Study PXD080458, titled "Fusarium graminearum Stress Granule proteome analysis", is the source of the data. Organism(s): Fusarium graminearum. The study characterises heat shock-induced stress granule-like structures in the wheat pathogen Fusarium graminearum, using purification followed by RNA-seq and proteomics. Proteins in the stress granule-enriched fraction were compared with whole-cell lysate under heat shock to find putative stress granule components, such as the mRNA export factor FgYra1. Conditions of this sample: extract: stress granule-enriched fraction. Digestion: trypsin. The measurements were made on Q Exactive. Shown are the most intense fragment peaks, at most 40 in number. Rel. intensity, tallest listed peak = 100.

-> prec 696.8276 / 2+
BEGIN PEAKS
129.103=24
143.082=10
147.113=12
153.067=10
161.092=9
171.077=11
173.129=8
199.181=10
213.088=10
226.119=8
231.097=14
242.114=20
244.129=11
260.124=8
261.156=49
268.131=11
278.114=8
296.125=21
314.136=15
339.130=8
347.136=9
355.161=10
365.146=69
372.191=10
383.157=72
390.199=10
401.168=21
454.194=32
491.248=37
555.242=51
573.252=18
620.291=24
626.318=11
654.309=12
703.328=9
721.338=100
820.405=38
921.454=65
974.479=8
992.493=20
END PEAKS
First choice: [Gln->pyro-Glu]-QTTSATVTETENK
Confidence in the match: high
Modifications: cyclisation to pyroglutamate on the N-terminus; Error: -0.7 ppm; Backbone bonds with an ion: 11 of 12; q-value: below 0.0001; Organism: Gibberella zeae; Neutral mass: 1391.641 Da; Order not fixed by the main ion series: Q1-T2
Interpreted peaks:
  129.10 y1-H2O+
  147.11 y1+
  213.09 b2+
  231.10 int TE
  242.11 int TSA-H2O
  244.13 y2-NH3+
  260.12 int TSA
  261.16 y2+
  296.13 b3-H2O+
  314.14 b3+
  372.19 y3-H2O+
  383.16 b4-H2O+
  390.20 y3+
  401.17 b4+
  454.19 b5-H2O+
  491.25 y4+
  555.24 b6-H2O+
  573.25 b6+
  620.29 y5+
  654.31 b7-H2O+
  703.33 y6-H2O+
  721.34 y6+
  820.41 y7+
  921.45 y8+
  974.48 y9-H2O+
  992.49 y9+